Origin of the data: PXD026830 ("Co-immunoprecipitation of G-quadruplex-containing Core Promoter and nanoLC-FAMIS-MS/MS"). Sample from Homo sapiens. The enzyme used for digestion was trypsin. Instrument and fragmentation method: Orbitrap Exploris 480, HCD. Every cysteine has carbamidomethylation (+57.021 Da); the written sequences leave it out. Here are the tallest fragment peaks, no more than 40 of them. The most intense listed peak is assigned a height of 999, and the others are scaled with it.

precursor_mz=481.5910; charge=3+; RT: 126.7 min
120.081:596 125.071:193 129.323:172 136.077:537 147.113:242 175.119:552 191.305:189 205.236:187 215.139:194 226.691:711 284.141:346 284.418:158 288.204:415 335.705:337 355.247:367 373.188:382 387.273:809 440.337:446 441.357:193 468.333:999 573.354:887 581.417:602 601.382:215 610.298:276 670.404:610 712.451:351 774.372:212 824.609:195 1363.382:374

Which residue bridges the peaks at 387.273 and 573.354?
The gap comes to 186.081. The residue that fits is tryptophan (W), residue mass 186.079.

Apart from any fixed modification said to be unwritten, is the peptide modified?
No, there is none to report.

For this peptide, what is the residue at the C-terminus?
Arginine [R].

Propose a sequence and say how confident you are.
DPLHFYPWVLR
Confidence: 99%

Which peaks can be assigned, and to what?
F immonium at 120.08, Y immonium at 136.08, y1 at 175.12, internal PW at 284.14, y2 at 288.20, y5^2 at 335.71, y3 at 387.27, y4 at 573.35, b5 at 610.30, y5 at 670.40

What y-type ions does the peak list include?
y1, y2, y3, y4 and y5.

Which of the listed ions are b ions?
b5.

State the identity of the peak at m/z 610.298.
m/z 610.298, ion b5, the first 5 residues (DPLHF), charge 1+.